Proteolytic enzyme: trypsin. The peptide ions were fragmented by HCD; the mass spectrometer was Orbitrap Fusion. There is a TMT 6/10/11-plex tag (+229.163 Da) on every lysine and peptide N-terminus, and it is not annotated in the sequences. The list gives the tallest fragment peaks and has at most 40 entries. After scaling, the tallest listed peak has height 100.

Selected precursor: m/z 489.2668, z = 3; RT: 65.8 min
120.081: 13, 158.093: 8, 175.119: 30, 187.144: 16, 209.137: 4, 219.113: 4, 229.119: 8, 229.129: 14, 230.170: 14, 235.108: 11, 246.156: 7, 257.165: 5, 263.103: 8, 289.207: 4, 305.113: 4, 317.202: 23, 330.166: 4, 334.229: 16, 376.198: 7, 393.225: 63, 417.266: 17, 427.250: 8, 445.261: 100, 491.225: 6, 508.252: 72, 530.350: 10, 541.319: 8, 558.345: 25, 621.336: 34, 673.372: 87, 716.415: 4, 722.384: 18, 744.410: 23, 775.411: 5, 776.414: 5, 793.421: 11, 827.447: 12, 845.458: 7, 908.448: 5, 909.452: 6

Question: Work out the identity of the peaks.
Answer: 175.12: y1 +R | 246.16: y2 +A | 393.23: y3 +F | 508.25: y4 +D | 621.34: y5 +I | 722.38: y6 +T | 793.42: y7 +A | 908.45: y8 +D | 317.20: b1 +S | 445.26: b2 +Q | 558.35: b3 +L | 673.37: b4 +D | 744.41: b5 +A | 845.46: b6 +T | 158.09: y1-NH3 | 229.13: y2-NH3 | 376.20: y3-NH3 | 491.23: y4-NH3 | 775.41: y7-H2O | 427.25: b2-H2O | 541.32: b3-NH3 | 827.45: b6-H2O | 289.21: a1 | 417.27: a2 | 530.35: a3 | 716.42: a5 | 219.11: int FA | 229.12: int LD | 235.11: int DF-CO | 263.10: int DF | 330.17: int TID | 120.08: F immonium | 230.17: tag ion | 909.45: y8 M+1

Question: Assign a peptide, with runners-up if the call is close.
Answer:
#1 SQLDATIDFAR [firm]

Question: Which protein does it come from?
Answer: Putative hydroxypyruvate isomerase (Gip, P36951), residues 88 to 98.

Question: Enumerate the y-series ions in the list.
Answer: y1, y2, y3, y4, y5, y6, y7 and y8.

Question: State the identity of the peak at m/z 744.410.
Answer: At m/z 744.410 the ion is b5, which denotes the first 5 residues (SQLDA), charge 1+.